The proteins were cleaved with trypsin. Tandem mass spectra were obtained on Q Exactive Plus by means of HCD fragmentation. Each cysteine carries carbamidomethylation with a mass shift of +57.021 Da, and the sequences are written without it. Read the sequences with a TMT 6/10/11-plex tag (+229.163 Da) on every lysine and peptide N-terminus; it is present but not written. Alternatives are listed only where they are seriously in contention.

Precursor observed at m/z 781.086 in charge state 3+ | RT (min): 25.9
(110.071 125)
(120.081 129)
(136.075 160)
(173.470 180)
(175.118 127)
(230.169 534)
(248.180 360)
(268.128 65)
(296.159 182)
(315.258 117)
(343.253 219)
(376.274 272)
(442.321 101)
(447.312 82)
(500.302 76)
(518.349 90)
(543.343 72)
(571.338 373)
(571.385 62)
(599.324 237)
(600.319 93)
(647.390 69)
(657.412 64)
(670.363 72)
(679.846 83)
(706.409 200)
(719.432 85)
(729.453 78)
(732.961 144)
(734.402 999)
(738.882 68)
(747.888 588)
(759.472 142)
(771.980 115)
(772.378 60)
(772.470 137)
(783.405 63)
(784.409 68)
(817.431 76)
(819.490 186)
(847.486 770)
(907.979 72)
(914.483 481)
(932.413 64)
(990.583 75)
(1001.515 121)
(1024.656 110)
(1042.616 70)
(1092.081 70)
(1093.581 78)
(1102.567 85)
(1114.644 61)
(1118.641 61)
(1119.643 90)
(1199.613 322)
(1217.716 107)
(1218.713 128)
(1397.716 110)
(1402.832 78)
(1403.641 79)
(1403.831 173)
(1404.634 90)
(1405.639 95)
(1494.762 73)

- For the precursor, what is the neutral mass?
  2340.236 Da, from (m/z − 1.00728) × 3.

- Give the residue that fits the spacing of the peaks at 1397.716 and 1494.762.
  Here the gap is 97.046, a match for proline (P) with its residue mass of 97.053.

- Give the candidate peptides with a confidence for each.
  GVNAYIPPTPTSPFAPAGAAGR
Match confidence: 99%

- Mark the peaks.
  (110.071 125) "none"
(120.081 129) "F immonium"
(136.075 160) "Y immonium"
(173.470 180) "none"
(175.118 127) "y1"
(230.169 534) "whole tag"
(248.180 360) "none"
(268.128 65) "none"
(296.159 182) "int(PPT)"
(315.258 117) "none"
(343.253 219) "none"
(376.274 272) "none"
(442.321 101) "none"
(447.312 82) "none"
(500.302 76) "b3"
(518.349 90) "none"
(543.343 72) "a4"
(571.338 373) "b4"
(571.385 62) "none"
(599.324 237) "y7"
(600.319 93) "none"
(647.390 69) "none"
(657.412 64) "none"
(670.363 72) "y8"
(679.846 83) "none"
(706.409 200) "a5"
(719.432 85) "none"
(729.453 78) "none"
(732.961 144) "none"
(734.402 999) "b5"
(738.882 68) "y16-H2O^2"
(747.888 588) "y16^2"
(759.472 142) "none"
(771.980 115) "none"
(772.378 60) "none"
(772.470 137) "none"
(783.405 63) "none"
(784.409 68) "none"
(817.431 76) "y9"
(819.490 186) "a6"
(847.486 770) "b6"
(907.979 72) "none"
(914.483 481) "y10"
(932.413 64) "none"
(990.583 75) "none"
(1001.515 121) "y11"
(1024.656 110) "none"
(1042.616 70) "none"
(1092.081 70) "none"
(1093.581 78) "none"
(1102.567 85) "y12"
(1114.644 61) "none"
(1118.641 61) "none"
(1119.643 90) "none"
(1199.613 322) "y13"
(1217.716 107) "none"
(1218.713 128) "none"
(1397.716 110) "y15"
(1402.832 78) "none"
(1403.641 79) "none"
(1403.831 173) "none"
(1404.634 90) "none"
(1405.639 95) "none"
(1494.762 73) "y16"

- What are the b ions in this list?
  b3, b4, b5 and b6.

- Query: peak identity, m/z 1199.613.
  For m/z 1199.613, the assignment is y13: the last 13 residues (PTSPFAPAGAAGR), charge 1+.